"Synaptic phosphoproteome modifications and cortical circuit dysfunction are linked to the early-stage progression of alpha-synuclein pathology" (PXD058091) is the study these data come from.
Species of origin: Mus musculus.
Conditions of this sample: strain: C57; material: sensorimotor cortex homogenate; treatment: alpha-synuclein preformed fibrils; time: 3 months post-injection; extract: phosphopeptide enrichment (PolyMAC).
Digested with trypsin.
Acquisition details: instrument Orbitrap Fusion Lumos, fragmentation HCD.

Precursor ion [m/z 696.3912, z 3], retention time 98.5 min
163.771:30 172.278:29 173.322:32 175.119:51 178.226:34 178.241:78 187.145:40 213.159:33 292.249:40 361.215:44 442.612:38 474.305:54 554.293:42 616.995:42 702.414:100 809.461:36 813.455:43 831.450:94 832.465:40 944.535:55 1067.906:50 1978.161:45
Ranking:
* LGEAVKTELTTLEEVLSVR - 0.90
Modifications: none
Error: -0.2 ppm
Backbone bonds with an ion: 7 of 18
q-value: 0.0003
Taxon: Mus musculus
Neutral mass: 2086.152 Da
Stretches of unproven order: L1-V5, K6-T11, E14-V15, S17-V18
Annotation:
163.771 30 ?
172.278 29 ?
173.322 32 ?
175.119 51 y1
178.226 34 ?
178.241 78 ?
187.145 40 ?
213.159 33 internal VL
292.249 40 ?
361.215 44 y3
442.612 38 ?
474.305 54 y4
554.293 42 ?
616.995 42 ?
702.414 100 y6
809.461 36 y14++
813.455 43 y7-H2O
831.450 94 y7
832.465 40 ?
944.535 55 y8
1067.906 50 ?
1978.161 45 ?